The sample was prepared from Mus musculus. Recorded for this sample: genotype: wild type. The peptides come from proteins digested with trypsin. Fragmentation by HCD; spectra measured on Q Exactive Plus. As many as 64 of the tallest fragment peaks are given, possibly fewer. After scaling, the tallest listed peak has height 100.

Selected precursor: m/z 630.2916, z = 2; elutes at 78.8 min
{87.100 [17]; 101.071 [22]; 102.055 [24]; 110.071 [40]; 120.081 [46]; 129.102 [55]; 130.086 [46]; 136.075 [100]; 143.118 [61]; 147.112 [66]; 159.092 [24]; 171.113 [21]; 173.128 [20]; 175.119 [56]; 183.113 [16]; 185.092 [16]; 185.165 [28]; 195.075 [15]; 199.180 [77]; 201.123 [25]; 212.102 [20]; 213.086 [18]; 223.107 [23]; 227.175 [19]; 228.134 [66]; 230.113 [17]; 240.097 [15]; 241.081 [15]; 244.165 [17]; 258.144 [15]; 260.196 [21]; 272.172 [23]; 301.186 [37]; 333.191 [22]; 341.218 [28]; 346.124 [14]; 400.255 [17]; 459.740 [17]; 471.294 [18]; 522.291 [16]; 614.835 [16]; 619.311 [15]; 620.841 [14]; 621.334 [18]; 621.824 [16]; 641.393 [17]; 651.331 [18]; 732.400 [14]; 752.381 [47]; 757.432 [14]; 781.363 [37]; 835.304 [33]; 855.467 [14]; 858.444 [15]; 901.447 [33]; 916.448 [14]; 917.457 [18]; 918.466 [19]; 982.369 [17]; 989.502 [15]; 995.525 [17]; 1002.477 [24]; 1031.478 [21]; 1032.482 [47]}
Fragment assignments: 147.11 = y(1); 260.20 = y(2); 522.29 = y(4); 651.33 = y(5); 752.38 = y(6); 1002.48 = y(8); 129.10 = y(1)-H2O; 130.09 = y(1)-NH3; 240.10 = b(2)-H2O; 241.08 = b(2)-NH3; 835.30 = b(7)-H2O; 982.37 = b(8)-H2O; 101.07 = a(1); 230.11 = a(2); 346.12 = int TED; 102.06 = imm. E; 120.08 = imm. F; 136.08 = imm. Y
Suggested sequence: QESYTEDFIK [99%]
Modified residues: none
Molecular formula: C56H82N12O21
Calculated monoisotopic mass: 1258.5717 Da
Bond coverage: 6 of 9
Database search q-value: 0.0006
Protein: Small ribosomal subunit protein uS9m (Mrps9, Q9D7N3)
Position in protein: 66-75
Precursor neutral mass: 1258.569 Da
Order not fixed by the main ion series: Q1-E2, S3-Y4, D7-F8